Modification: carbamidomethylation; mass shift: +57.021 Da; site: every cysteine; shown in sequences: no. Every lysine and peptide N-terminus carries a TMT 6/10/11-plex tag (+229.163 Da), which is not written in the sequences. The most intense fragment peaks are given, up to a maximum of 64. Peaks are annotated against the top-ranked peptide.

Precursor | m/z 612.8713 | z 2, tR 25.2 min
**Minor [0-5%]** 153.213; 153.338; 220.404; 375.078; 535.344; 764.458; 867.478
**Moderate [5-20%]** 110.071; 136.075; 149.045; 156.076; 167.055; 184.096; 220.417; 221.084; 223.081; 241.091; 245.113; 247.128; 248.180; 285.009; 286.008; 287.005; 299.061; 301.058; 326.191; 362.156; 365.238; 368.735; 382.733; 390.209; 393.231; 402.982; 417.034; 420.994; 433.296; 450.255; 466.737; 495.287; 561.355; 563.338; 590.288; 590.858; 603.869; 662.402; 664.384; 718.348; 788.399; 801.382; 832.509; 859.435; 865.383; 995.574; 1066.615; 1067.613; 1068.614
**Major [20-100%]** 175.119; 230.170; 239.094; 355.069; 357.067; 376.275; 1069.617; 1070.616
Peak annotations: 230.170 -> intact tag, 376.275 -> y1, 832.509 -> y7, 393.231 -> b1, 662.402 -> y5, 561.355 -> y4, 563.338 -> b3, 450.255 -> b2, 433.296 -> y2, 365.238 -> a1, 664.384 -> b4, 603.869 -> prec-H2O 2+, 136.075 -> imm Y, 535.344 -> a3
Possible identities: {"YGLTGAGK": "almost certain"}
Theoretical neutral mass: 1223.7280 Da | Mass error: +0.1 ppm | Backbone bonds with an ion: 6 of 7 | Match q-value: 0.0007 | Precursor neutral mass: 1223.728 Da | Peptide ends: one end was not made by the enzyme | Residues the ladder does not order: G5-A6

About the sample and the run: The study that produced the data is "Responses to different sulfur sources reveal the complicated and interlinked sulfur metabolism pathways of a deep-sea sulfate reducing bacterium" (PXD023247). Sample organism: Oceanidesulfovibrio marinus. Experimental condition: run type: fraction series; strain: CS1; material: cells. The sample was digested using trypsin. Instrument used: Q Exactive Plus. Fragmentation used: HCD.